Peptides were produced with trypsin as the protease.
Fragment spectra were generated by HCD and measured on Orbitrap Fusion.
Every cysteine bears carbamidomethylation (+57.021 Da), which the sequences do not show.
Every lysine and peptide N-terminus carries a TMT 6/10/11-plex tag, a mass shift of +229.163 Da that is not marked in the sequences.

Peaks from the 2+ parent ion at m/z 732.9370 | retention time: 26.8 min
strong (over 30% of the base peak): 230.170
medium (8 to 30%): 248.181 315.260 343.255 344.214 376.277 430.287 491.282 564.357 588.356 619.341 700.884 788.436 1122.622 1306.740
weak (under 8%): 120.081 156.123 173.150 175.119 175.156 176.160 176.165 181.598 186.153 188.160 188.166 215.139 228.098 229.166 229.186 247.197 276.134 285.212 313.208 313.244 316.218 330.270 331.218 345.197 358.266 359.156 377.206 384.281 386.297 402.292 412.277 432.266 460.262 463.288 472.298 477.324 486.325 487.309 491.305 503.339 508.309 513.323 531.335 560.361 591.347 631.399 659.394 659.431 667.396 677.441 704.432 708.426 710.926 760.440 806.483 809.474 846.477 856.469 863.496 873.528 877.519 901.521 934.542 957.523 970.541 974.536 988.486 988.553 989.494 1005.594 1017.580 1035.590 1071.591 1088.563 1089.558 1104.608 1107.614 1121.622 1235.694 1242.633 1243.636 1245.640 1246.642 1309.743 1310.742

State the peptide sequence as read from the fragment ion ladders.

Precursor: m/z 732.9370; charge: 2+; neutral mass: 1463.859 Da.

In the y series, reading runs from the C-terminus and begins at water plus a proton (19.018):
y1 376.277: +357.259 = K(+229.16)
y2 477.324: +101.047 = T
y3 564.357: +87.033 = S
y4 677.441: +113.084 = L/I
y5 806.483: +129.042 = E
y6 877.519: +71.036 = A
y7 934.542: +57.023 = G
y8 1035.590: +101.048 = T
y9 1122.622: +87.032 = S
Whole peptide (MH+) minus the last y ion: 342.24 = L/I with the terminal +229.16

Stepping through the b ions from the N-terminus, beginning from a proton (1.007):
b1 343.255: +342.248 = L/I with the terminal +229.16
b2 430.287: +87.032 = S
b3 531.335: +101.048 = T
b4 588.356: +57.021 = G
b5 659.394: +71.038 = A
b6 788.436: +129.042 = E
b7 901.521: +113.085 = L/I
b8 988.553: +87.032 = S
What remains between the final b ion and the whole peptide (MH+, less water)? 458.30 = a gap that fits K(+229.16) + T (order open)

So the match is ISTGAELSTK, and its mass works out to 1463.860 Da. Note that the steps do not separate L from I.

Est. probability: 0.99
Peak labels: 230.170 = whole tag; 315.260 = a1; 343.255 = b1; 358.266 = y1-H2O; 359.156 = internal TGAE; 376.277 = y1; 402.292 = a2; 412.277 = b2-H2O; 430.287 = b2; 477.324 = y2; 503.339 = a3; 513.323 = b3-H2O; 531.335 = b3; 560.361 = a4; 564.357 = y3; 588.356 = b4; 631.399 = a5; 659.394 = b5; 659.431 = y4-H2O; 677.441 = y4; 760.440 = a6; 788.436 = b6; 806.483 = y5; 873.528 = a7; 877.519 = y6; 901.521 = b7; 934.542 = y7; 970.541 = b8-H2O; 988.553 = b8; 1017.580 = y8-H2O; 1035.590 = y8; 1071.591 = b9-H2O; 1104.608 = y9-H2O; 1122.622 = y9